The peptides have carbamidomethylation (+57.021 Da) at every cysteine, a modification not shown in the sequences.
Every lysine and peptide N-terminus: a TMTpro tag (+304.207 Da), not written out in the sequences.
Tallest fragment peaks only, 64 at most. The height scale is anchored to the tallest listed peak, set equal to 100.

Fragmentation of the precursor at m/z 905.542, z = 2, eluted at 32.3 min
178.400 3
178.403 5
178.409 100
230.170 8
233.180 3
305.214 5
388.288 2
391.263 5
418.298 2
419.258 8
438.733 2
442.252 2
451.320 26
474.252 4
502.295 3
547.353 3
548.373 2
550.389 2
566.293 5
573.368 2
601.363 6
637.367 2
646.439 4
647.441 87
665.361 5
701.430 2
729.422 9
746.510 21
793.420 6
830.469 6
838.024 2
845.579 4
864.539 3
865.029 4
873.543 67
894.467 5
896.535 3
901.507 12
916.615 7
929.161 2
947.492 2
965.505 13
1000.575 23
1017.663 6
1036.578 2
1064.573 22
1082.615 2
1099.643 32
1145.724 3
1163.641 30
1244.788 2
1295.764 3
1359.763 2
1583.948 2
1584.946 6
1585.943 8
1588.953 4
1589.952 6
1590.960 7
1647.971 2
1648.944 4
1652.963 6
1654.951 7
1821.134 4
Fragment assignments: y3 at 647.441, precursor-CH4SO(2+) at 873.543, b8-CH4SO at 1099.643, b8 at 1163.641, y1 at 451.320, b7-CH4SO at 1000.575, b7 at 1064.573, y4 at 746.510, b6 at 965.505, b6-CH4SO at 901.507, b4-CH4SO at 729.422, b1 at 419.258, y6 at 916.615, y7 at 1017.663, b5-CH4SO at 830.469, b3-CH4SO at 601.363, b4 at 793.420, b5 at 894.467, b3 at 665.361, intact tag at 305.214, a1 at 391.263, b2 at 566.293, y5 at 845.579, b2-CH4SO at 502.295, b10-CH4SO at 1295.764, y8 at 1145.724, precursor-H2O(2+) at 896.535, a3 at 637.367, y2 at 550.389, y8(2+) at 573.368, b6-H2O at 947.492, b10 at 1359.763, y9 at 1244.788, a7 at 1036.578
Matches:
  NM(ox)VQTAVVPVK - almost certain, 99%
Modifications: oxidation on M2
Calculated mass: 1809.0679 Da
Matched intensity: 68%
Organism: Homo sapiens

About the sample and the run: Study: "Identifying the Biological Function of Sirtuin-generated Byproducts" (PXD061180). Species sampled: Homo sapiens. Sample conditions: strain: HCT116; material: cell lysate; extract: soluble fraction after 48-58 °C heat gradient; multiplexed treatments: water control, O-acetyl-ADP-ribose, ADP-ribose, nicotinamide, NAD, AMP (1 mM each). Protease used: trypsin. MS instrument: Orbitrap Fusion Lumos | fragmentation: HCD.